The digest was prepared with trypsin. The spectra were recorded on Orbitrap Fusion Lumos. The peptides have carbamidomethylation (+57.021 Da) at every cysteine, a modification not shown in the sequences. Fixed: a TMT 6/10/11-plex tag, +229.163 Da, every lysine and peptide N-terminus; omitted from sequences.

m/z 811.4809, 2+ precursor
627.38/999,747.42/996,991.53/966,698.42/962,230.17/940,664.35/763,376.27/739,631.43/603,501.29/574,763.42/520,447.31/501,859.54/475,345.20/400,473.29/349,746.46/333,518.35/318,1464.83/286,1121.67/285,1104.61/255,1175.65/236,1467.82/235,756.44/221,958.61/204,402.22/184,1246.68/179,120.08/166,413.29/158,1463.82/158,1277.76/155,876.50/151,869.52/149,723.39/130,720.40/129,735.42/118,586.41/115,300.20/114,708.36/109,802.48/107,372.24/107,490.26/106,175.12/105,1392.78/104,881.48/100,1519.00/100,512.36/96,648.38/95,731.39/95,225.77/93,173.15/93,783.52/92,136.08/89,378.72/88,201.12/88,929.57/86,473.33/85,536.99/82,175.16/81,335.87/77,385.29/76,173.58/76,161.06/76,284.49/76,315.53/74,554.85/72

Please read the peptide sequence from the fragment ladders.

The neutral mass is 1620.947 Da for the 2+ precursor at m/z 811.4809.

For the y series, read from the C-terminus and start from water plus a proton (19.018):
y1 376.27: +357.25 = K(+229.16)
y2 447.31: +71.04 = A
y3 518.35: +71.04 = A
y4 631.43: +113.08 = L/I
y5 746.46: +115.03 = D
y6 859.54: +113.08 = L/I
y7 958.61: +99.07 = V
y8 1121.67: +163.06 = Y
y? 1277.76: +156.09 = a gap that could be R, or G + V
Remainder from the last y ion to MH+: 344.19 = D with the terminal +229.16

Stepping through the b ions from the N-terminus, beginning from a proton (1.007):
b1 345.20: +344.19 = D with the terminal +229.16
b2 402.22: +57.02 = G
b3 501.29: +99.07 = V
b4 664.35: +163.06 = Y
b5 763.42: +99.07 = V
b6 876.50: +113.08 = L/I
b7 991.53: +115.03 = D
b8 1104.61: +113.08 = L/I
b9 1175.65: +71.04 = A
b10 1246.68: +71.03 = A
From the final b ion to the full peptide (MH+, water subtracted): 357.26 = K(+229.16)

The assignment is DGVYVLDLAAK, and calculation gives its mass as 1620.949 Da. The mass differences alone cannot distinguish L from I.

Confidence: secure
Identified fragments:
136.08 Imm-Y
230.17 cleaved tag
345.20 b1+
376.27 y1+
402.22 b2+
447.31 y2+
473.29 a3+
501.29 b3+
518.35 y3+
631.43 y4+
664.35 b4+
735.42 a5+
746.46 y5+
763.42 b5+
802.48 p-H2O++
859.54 y6+
876.50 b6+
958.61 y7+
991.53 b7+
1104.61 b8+
1121.67 y8+
1175.65 b9+
1246.68 b10+
1277.76 y10+